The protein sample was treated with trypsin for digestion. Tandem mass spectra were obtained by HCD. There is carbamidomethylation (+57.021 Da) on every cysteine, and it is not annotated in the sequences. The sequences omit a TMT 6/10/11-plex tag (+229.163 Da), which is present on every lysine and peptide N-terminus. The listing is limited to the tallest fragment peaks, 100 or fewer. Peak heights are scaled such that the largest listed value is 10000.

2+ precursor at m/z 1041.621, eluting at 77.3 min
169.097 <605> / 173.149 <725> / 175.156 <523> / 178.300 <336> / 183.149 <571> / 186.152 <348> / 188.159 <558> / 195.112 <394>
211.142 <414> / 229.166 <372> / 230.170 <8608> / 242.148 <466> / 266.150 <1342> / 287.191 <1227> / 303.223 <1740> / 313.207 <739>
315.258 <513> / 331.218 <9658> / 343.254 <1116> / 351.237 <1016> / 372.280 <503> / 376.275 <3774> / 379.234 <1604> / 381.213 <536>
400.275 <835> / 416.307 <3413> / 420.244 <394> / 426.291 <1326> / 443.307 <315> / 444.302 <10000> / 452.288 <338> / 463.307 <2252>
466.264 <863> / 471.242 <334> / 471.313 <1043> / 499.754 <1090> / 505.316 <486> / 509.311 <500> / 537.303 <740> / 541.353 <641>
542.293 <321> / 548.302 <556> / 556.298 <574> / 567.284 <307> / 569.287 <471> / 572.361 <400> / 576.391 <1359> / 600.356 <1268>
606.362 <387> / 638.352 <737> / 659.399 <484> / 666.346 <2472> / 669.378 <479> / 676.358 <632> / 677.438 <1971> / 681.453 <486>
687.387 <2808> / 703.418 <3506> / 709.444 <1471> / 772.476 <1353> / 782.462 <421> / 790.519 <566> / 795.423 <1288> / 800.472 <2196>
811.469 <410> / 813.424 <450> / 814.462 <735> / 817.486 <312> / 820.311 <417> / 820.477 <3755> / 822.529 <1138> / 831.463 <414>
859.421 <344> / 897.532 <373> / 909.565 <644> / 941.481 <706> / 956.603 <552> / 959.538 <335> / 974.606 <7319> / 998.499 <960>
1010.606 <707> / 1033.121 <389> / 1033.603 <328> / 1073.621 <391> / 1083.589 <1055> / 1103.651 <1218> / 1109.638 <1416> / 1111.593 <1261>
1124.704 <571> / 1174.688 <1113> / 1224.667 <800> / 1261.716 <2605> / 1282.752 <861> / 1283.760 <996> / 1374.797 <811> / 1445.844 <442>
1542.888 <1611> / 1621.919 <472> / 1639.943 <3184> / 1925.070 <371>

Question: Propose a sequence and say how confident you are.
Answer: LQESLPILQQPTEK
Reliability: 0.90
Also possible: none close

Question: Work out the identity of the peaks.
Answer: {"376.28": "y1", "505.32": "y2", "606.36": "y3", "703.42": "y4", "959.54": "y6", "1282.75": "y9", "343.25": "b1", "471.31": "b2", "600.36": "b3", "687.39": "b4", "800.47": "b5", "897.53": "b6", "1010.61": "b7", "669.38": "b4-H2O", "782.46": "b5-H2O", "315.26": "a1", "572.36": "a3", "772.48": "a5", "230.17": "cleaved tag", "1283.76": "y9+i"}
Apparently also in the isolation window: TLPPAISAEPSITLSK, charge 2, m/z 1042.12; its peaks: b2 444.30, y2 463.31, b3 541.35, y3 576.39, y4 677.44, b5 709.44, y5 790.52, b6 822.53, b7 909.57, y7 974.61, y8 1103.65, b9 1109.64, y9 1174.69, y10 1261.72, y11 1374.80, y12 1445.84, y13 1542.89, y14 1639.94